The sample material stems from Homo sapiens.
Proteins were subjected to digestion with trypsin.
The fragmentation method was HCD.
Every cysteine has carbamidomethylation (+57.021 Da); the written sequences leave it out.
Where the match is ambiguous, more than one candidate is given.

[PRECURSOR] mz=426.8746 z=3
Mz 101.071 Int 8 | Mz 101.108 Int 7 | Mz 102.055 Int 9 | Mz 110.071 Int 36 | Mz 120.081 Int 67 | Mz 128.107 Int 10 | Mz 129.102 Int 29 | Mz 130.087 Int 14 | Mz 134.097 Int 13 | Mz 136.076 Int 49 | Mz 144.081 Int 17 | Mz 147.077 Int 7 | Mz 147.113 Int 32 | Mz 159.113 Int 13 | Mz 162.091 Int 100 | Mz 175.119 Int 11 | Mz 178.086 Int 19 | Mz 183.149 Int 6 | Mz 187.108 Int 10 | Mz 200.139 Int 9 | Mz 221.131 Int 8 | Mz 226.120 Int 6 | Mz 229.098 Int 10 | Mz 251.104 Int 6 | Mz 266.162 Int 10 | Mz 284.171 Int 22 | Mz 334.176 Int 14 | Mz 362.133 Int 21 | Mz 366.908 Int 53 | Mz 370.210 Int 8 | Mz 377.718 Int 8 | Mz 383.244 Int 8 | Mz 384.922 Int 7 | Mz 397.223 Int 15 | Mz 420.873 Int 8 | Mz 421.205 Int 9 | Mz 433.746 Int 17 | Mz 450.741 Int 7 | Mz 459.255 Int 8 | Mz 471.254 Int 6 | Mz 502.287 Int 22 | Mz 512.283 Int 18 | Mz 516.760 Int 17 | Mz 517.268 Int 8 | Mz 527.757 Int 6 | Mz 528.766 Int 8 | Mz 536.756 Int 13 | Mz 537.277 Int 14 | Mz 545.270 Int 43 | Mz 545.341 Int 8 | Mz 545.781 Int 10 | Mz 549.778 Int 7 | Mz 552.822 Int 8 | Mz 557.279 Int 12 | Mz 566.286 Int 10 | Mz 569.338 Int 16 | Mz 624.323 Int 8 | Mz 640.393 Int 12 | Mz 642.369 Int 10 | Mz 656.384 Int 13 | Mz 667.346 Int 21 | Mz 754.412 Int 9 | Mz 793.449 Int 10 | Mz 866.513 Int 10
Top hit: (ac)-FGDYNKEVHK
How sure: near certain
PTMs: acetylation on the N-terminus
Elemental formula: C58H83N15O18
Monoisotopic mass: 1277.6041 Da
Explained intensity: 53%
Cleavages seen: 8 of 9
Organism: Homo sapiens
Fragment annotation: 101.108 is K immonium | 102.055 is E immonium | 110.071 is H immonium | 120.081 is F immonium | 129.102 is y1-H2O | 130.087 is y1-NH3 | 136.076 is Y immonium | 147.113 is y1 | 162.091 is a1 | 229.098 is b2-H2O | 266.162 is y2-H2O | 284.171 is y2 | 362.133 is b3 | 377.718 is y6^2 | 383.244 is y3 | 420.873 is prec-H2O^3 | 421.205 is prec-NH3^3 | 471.254 is internal NKEV | 512.283 is y4 | 516.760 is y8^2 | 536.756 is y9-NH3^2 | 545.270 is y9^2 | 754.412 is y6